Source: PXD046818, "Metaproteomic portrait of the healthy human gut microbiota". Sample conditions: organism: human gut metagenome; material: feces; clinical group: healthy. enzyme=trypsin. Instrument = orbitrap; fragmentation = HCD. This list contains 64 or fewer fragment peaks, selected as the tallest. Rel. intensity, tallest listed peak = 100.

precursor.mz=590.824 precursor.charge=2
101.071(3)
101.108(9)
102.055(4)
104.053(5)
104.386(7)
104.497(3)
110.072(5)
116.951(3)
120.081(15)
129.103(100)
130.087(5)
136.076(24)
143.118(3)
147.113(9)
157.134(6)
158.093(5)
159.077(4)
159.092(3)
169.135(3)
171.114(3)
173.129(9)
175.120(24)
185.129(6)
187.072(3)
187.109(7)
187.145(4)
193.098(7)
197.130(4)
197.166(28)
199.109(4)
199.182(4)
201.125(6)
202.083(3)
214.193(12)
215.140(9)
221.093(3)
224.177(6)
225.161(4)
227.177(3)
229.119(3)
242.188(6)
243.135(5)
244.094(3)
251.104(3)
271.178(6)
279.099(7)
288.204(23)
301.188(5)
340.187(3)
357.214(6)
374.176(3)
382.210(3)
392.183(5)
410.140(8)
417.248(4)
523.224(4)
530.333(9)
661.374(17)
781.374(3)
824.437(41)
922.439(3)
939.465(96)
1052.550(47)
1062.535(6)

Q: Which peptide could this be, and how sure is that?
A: {"KLDYIMELR": "98%"}

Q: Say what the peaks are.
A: a1 101.108, imm. E 102.055, imm. M 104.053, imm. Y 136.076, y1-NH3 158.093, y1 175.120, internal LD-CO 201.125, a2 214.193, internal EL-CO 215.140, b2-H2O 224.177, b2-NH3 225.161, internal LD 229.119, b2 242.188, internal EL 243.135, internal DY-CO 251.104, y2-NH3 271.178, internal DY 279.099, y2 288.204, b3-NH3 340.187, b3 357.214, internal IME 374.176, internal LDY 392.183, y3 417.248, internal DYIM 523.224, y5 661.374, y6 824.437, y7-NH3 922.439, y7 939.465, y8 1052.550

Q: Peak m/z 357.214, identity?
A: The annotation at m/z 357.214 is b3, which stands for the first 3 residues (KLD), charge 1+.

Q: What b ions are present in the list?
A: b2 and b3.